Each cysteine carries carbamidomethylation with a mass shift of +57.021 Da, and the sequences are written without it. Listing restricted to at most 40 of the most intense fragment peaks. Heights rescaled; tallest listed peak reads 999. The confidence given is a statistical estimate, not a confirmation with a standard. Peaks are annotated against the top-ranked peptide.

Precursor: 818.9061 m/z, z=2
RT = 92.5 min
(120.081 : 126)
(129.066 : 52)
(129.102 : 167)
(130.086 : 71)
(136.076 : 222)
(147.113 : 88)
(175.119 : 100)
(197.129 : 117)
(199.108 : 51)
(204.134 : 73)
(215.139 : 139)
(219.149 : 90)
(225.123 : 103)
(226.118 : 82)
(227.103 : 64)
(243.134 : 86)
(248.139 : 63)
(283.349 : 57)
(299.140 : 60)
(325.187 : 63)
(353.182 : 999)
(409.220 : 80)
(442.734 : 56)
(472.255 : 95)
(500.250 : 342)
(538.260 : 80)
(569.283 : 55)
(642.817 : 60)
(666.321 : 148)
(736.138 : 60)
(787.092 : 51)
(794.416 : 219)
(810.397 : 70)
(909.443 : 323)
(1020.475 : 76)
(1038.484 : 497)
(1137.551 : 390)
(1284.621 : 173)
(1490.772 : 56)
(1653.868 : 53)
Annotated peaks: 175.119 = y1 +R, 409.220 = y3 +FS, 538.260 = y4 +E, 666.321 = y5 +Q, 794.416 = y6 +K, 909.443 = y7 +D, 1038.484 = y8 +E, 1137.551 = y9 +V, 569.283 = y9^2, 1284.621 = y10 +F, 642.817 = y10^2, 225.123 = b2 +(pyro)-QI, 353.182 = b3 +Q, 500.250 = b4 +F, 1020.475 = y8-18, 197.129 = a2, 325.187 = a3, 472.255 = a4, 120.081 = F immonium
Peptide: (pyro)-QIQFVEDKQEFSR [99%]
Precursor error: +5.1 ppm
Share of listed intensity explained: 70%
Bonds covered: 10 of 12
Measured neutral mass: 1635.798 Da
Residues the ladder does not order: Q1-I2, F11-S12

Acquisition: Source species: Dicentrarchus labrax. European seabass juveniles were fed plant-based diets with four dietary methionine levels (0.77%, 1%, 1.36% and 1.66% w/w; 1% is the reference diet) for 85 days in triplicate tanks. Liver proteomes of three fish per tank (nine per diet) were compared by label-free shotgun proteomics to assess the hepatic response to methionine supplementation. The enzyme used for digestion was trypsin. The experiment used Q Exactive as its mass spectrometer.